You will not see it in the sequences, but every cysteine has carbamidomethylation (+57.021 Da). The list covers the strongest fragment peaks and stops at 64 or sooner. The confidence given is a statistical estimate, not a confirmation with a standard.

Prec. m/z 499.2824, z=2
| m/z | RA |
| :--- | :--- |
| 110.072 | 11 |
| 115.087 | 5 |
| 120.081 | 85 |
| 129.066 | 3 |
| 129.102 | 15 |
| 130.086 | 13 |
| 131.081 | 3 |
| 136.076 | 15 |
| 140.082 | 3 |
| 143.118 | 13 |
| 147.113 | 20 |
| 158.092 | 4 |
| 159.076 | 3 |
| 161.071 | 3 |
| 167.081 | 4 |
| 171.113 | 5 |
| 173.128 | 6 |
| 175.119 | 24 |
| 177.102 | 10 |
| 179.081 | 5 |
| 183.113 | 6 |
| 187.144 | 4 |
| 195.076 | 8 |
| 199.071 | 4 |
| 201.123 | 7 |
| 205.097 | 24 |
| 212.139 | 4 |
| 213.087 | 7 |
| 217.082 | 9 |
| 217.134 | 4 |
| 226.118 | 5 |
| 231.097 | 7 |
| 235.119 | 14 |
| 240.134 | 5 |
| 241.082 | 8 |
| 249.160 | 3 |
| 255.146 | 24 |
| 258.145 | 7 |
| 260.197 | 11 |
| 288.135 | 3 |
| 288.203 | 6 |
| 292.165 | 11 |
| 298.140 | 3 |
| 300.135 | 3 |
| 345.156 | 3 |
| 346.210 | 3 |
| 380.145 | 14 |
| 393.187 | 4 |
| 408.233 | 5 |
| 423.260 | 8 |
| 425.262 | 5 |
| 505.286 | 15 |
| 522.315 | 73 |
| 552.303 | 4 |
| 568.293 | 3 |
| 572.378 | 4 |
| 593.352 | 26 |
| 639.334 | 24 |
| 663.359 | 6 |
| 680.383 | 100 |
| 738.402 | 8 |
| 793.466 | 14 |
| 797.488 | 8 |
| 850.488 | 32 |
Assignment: FGISAPHIR
Posterior probability: 99%
Runners-up: nothing close
Mods: none
Chemical formula: C46H72N14O11
Intensity explained: 64%
Cleavages seen: 8 of 8
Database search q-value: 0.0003
Observed mass: 996.550 Da
Order not fixed by the main ion series: none
Annotated peaks:
- 110.072: H immonium
- 120.081: F immonium
- 131.081: internal SA-CO
- 143.118: internal GI-CO
- 158.092: y1-NH3
- 159.076: internal SA
- 171.113: internal GI
- 173.128: internal IS-CO
- 175.119: y1
- 177.102: a2
- 183.113: internal IS-H2O
- 201.123: internal IS
- 205.097: b2
- 235.119: internal PH
- 240.134: internal GIS-H2O
- 258.145: internal GIS
- 288.203: y2
- 393.187: internal SAPH
- 408.233: y3-NH3
- 425.262: y3
- 505.286: y4-NH3
- 522.315: y4
- 593.352: y5
- 663.359: y6-NH3
- 680.383: y6
- 793.466: y7
- 850.488: y8

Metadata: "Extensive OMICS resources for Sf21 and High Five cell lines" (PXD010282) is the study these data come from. Species in the dataset: Spodoptera frugiperda and Trichoplusia ni. The sample: strain: Sf21; material: cells; extract: tryptic peptides, high pH reversed-phase prefractionated; method: MaxQuant Andromeda peak list, HCD FTMS. The proteins had been digested by trypsin. Fragment peaks have been charge-reduced to 1+ wherever their charge could be determined.